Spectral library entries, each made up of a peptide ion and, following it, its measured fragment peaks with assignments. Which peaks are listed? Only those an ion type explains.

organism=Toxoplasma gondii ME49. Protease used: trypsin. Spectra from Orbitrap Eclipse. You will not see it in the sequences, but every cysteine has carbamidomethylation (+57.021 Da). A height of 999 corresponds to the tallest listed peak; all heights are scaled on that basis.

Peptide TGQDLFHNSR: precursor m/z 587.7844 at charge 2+
84.04 194 Q-NH3 immonium
86.10 319 L/I immonium
101.07 324 Q immonium
110.07 161 H immonium
159.08 799 b2
175.12 255 y1
402.16 255 b4
499.75 184 y8-H2O++
508.75 259 y8++
513.25 630 y4
537.26 269 y9++
578.78 296 prec-H2O++
660.32 999 y5
773.41 478 y6
888.43 969 y7
How sure: firm

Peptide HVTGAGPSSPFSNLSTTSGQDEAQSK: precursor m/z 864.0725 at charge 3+
110.07 93 H immonium
129.10 60 y1-H2O
147.11 72 y1
209.14 264 a2
217.13 144 internal PF-CO
234.14 257 y2
237.13 396 b2
245.13 110 internal PF
272.12 65 internal PSS
314.15 103 internal SPF-H2O
332.16 104 internal SPF
338.18 102 b3
344.19 73 y3-H2O
345.18 123 y3-NH3
362.20 129 y3
388.69 118 b9-H2O++
433.24 258 y4
437.22 125 b10-H2O++
446.21 193 internal PFSN
466.24 227 b5
519.75 73 b11++
523.26 299 b6
559.29 133 internal PFSNL
562.28 203 y5
563.28 66 b12++
611.29 112 b13-H2O++
667.83 72 b14-H2O++
668.33 73 b14-H2O++ iso1
676.83 485 b14++
689.34 106 b8-H2O
707.35 234 b8
711.35 60 b15-H2O++
711.84 71 b15-NH3++
766.38 80 a9
776.37 515 b9-H2O
794.38 779 b9
805.37 89 y7
812.39 65 b17-H2O++
862.39 701 y8
931.42 63 y9-H2O
949.42 751 y9
1032.46 60 y10-H2O
1033.46 63 y10-H2O iso1
1038.50 286 b11
1050.47 543 y10
1107.52 165 b12-H2O
1125.53 145 b12
1151.52 610 y11
1220.54 104 y12-H2O
1238.55 999 y12
1351.63 100 y13
1352.65 257 b14
1439.69 104 b15
1552.70 61 y15
How sure: firm

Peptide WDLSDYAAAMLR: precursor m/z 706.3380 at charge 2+
136.08 79 Y immonium
159.09 362 W immonium
175.12 111 y1
201.12 47 internal LS
274.12 64 a2
288.20 31 y2
302.11 480 b2
316.15 56 internal DLS
415.20 87 b3
419.24 54 y3
490.28 153 y4
561.32 235 y5
632.36 433 y6
795.42 600 y7
910.45 476 y8
997.48 999 y9
1110.56 661 y10
1225.59 446 y11
How sure: firm